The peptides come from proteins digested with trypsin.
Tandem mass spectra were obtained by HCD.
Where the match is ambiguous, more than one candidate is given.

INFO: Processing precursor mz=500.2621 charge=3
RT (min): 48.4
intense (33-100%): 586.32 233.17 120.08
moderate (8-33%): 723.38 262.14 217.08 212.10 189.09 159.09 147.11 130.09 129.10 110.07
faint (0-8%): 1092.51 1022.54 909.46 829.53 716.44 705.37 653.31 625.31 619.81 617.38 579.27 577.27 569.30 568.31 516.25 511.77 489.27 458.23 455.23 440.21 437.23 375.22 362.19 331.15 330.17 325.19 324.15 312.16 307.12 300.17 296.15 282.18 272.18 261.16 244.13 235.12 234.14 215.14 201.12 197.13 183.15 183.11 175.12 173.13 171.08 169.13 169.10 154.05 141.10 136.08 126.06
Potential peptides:
* FISEIWHPNIDK, confident, 99%
PTMs: none
Molecular formula: C71H103N17O19
Precursor error: +1.9 ppm
Bonds covered: 9 of 11
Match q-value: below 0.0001
Precursor neutral mass: 1497.764 Da
Order not fixed by the main ion series: F1-I2, S3-E4
Marked peaks: 110.07 = imm. H, 120.08 = imm. F, 129.10 = y1-H2O, 130.09 = y1-NH3, 147.11 = y1, 159.09 = imm. W, 173.13 = int. IS-CO, 183.11 = int. IS-H2O, 189.09 = int. SE-CO, 201.12 = int. IS, 212.10 = int. PN, 217.08 = int. SE, 233.17 = a2, 235.12 = int. HP, 244.13 = y2-H2O, 261.16 = b2, 262.14 = y2, 272.18 = int. IW-CO, 296.15 = int. WH-CO, 300.17 = int. IW, 312.16 = int. ISE-H2O, 324.15 = int. WH, 325.19 = int. PNI, 330.17 = int. ISE, 362.19 = y6++, 375.22 = y3, 437.23 = int. IWH, 440.21 = int. PNID, 455.23 = y7++, 489.27 = y4, 511.77 = y8++, 516.25 = int. SEIW, 568.31 = y5-H2O, 569.30 = y5-NH3, 586.32 = y5, 619.81 = y10++, 705.37 = y6-H2O, 723.38 = y6, 909.46 = y7, 1022.54 = y8